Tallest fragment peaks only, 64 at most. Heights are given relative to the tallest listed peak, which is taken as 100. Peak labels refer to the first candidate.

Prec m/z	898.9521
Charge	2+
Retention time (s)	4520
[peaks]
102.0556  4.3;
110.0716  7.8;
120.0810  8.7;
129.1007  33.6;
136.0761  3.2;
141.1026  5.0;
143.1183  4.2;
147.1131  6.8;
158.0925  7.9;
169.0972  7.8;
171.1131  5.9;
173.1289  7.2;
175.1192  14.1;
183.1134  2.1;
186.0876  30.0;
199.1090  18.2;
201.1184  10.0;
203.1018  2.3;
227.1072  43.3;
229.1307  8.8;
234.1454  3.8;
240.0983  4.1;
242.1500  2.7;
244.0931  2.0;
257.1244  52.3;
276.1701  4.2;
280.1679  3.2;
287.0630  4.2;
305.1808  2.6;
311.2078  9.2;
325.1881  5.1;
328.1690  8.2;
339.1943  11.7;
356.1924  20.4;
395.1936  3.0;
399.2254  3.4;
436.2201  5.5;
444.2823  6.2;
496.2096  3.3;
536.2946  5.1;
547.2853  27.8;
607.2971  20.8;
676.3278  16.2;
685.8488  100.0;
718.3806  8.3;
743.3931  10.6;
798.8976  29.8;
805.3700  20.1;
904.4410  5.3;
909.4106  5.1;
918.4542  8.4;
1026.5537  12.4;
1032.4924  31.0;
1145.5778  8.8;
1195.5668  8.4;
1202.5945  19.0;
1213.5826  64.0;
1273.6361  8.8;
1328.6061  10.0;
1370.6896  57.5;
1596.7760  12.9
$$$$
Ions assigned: [(175.1192, "y1"), (547.2853, "y5"), (676.3278, "y6"), (805.3700, "y7"), (918.4542, "y8"), (1032.4924, "y9"), (1145.5778, "y10"), (1202.5945, "y11"), (1273.6361, "y12"), (1370.6896, "y13"), (685.8488, "y13(2+)"), (1596.7760, "y15"), (798.8976, "y15(2+)"), (158.0925, "y1-NH3"), (183.1134, "b2-H2O"), (280.1679, "b3-H2O"), (173.1289, "a2"), (141.1026, "int(PA-CO)"), (143.1183, "int(GI-CO)"), (169.0972, "int(PA)"), (171.1131, "int(GI)"), (199.1090, "int(TP)"), (242.1500, "int(AGI)"), (356.1924, "int(AGIN)"), (395.1936, "int(PEPA)"), (102.0556, "imm. E")]
Sequence: VTPEPAGINLEEPSTSR - secure
Modified residues: none; Chemical formula: C76H125N21O29; Intensity explained: 51%; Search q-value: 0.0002; Source protein: Nuclear pore complex protein Nup153 (NUP153, A0A8V0YGY2); Position in protein: 100-116; Observed mass: 1795.890 Da

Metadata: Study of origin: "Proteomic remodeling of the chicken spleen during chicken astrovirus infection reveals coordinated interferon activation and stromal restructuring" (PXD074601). Sample organism: Gallus gallus. The sample: strain: specific-pathogen-free White Leghorn; material: spleen; time: 4 days post-infection. The protease here was trypsin. The data come from Q Exactive.